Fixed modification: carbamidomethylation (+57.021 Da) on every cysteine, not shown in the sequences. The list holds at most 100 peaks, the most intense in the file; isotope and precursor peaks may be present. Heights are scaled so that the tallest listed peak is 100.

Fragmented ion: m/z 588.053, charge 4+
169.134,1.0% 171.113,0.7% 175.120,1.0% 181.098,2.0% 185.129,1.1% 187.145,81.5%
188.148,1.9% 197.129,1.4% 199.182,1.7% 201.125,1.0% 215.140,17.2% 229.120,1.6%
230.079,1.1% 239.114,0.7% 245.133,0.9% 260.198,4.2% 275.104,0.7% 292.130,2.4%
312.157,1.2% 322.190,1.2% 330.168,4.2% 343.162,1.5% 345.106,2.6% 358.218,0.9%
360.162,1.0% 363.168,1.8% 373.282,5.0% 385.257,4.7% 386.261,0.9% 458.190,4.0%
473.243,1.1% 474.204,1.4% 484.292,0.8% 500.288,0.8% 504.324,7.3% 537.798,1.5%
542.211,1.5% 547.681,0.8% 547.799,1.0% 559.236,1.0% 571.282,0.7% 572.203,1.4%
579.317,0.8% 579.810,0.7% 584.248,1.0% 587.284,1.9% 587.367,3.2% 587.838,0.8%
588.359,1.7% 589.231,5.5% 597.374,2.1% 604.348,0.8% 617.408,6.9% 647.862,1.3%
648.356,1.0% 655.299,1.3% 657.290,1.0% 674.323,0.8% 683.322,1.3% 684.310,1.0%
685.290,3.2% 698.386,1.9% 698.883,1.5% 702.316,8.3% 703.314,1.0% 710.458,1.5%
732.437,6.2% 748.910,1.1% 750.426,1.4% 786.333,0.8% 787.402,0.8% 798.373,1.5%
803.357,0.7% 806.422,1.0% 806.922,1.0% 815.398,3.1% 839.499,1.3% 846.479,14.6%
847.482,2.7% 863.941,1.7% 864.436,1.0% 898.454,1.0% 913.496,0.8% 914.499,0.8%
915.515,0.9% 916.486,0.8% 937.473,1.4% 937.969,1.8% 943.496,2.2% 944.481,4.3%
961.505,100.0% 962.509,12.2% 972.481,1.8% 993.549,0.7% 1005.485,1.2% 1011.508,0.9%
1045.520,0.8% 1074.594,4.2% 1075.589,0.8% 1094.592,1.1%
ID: YQAIFDN[+0.9840]TTSLTDKHLDPIR (90%)
Elemental formula: C104H161N27O35; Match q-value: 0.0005; Protein: Receptor-interacting serine/threonine-protein kinase 1 (RIPK1, Q13546); Taxon: Homo sapiens
Fragment annotation:
385.26  y3
292.13  b2
698.39  y12^2
363.17  b3
937.97  y16^2 isotope
863.94  y15^2
698.88  y12^2 isotope
937.47  y16^2
750.43  y6
647.86  y11^2
748.91  y13^2
1094.59  y9
175.12  y1
864.44  y15^2 isotope
806.42  y14^2
806.92  y14^2 isotope
547.80  y9^2
386.26  y3 isotope
604.35  y10^2
500.29  y4
993.55  y8
275.10  b2-17

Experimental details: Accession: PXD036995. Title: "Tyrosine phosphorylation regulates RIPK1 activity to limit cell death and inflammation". The sample was sourced from Homo sapiens. Proteins were digested with trypsin. The instrument in this experiment was Orbitrap Fusion; ions were fragmented by HCD.